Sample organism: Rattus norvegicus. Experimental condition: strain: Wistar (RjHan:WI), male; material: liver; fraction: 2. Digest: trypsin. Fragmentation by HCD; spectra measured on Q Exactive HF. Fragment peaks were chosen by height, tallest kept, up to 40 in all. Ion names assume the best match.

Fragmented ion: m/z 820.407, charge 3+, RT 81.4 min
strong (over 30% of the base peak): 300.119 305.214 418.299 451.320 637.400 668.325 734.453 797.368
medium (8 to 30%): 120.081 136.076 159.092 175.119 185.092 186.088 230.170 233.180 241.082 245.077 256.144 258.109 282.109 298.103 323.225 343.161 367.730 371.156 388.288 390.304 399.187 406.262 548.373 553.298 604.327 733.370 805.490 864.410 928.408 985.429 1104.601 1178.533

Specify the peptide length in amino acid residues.
It contains 16 residues.

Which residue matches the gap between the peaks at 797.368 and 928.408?
gap=131.040; residue=methionine (M); residue mass=131.040

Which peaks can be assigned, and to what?
451.320 y1, 637.400 y2, 734.453 y3, 367.730 y3(2+), 805.490 y4, 1104.601 y7, 406.262 b1, 553.298 b2, 668.325 b3, 797.368 b4, 928.408 b5, 985.429 b6, 604.327 b3-CH4SO, 733.370 b4-CH4SO, 864.410 b5-CH4SO, 1178.533 b8-CH4SO, 185.092 PS internal, 186.088 GQ internal, 245.077 DE internal, 258.109 QE internal, 282.109 PSD-H2O internal, 300.119 PSD internal, 371.156 PSDA internal, 159.092 immonium W, 305.214 tag ion

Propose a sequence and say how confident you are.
{"(tmtpro)-TM(ox)DEMGQEIPSDAPWK(tmtpro)": "confident, 99%"}